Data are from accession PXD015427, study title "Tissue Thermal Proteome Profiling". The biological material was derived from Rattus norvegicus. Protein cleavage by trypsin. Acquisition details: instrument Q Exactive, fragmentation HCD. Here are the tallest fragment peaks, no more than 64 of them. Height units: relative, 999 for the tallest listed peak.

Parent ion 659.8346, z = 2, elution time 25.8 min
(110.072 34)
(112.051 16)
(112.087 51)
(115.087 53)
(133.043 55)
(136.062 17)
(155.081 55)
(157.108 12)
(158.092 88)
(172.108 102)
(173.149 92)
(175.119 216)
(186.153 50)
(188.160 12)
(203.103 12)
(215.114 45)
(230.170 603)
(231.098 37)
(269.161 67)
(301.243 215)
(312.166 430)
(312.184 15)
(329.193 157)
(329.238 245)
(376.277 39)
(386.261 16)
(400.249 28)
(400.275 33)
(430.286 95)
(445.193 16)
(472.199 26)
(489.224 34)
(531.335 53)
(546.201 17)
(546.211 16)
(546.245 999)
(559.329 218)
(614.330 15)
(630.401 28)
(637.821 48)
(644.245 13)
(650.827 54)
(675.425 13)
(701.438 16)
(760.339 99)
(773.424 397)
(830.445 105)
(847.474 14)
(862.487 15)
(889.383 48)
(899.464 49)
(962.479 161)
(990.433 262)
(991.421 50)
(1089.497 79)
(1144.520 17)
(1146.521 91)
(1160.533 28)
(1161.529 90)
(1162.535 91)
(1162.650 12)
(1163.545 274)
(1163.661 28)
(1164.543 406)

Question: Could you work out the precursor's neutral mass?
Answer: 1317.655 Da, found by subtracting 1.00728 from the m/z and multiplying the difference by 2.

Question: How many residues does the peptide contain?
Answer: Residues: 10.

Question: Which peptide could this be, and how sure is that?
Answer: (+229.16)-VTEVDGC(+57.02)PGR
Certainty: almost certain

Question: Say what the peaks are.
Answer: 175.12: y_1, 329.19: y_3, 489.22: y_4, 546.25: y_5, 760.34: y_7, 889.38: y_8, 445.19: y_8++, 990.43: y_9, 329.24: b_1, 430.29: b_2, 559.33: b_3, 773.42: b_5, 830.45: b_6, 157.11: y_1-H2O, 158.09: y_1-NH3, 215.11: y_2-NH3, 312.17: y_3-NH3, 472.20: y_4-NH3, 644.25: y_6-NH3, 301.24: a_1, 531.34: a_3, 650.83: prec-H2O++, 155.08: int. PG, 203.10: int. TE-CO, 231.10: int. TE, 112.09: R-NH3 immonium, 133.04: C(cam) immonium, 230.17: tag ion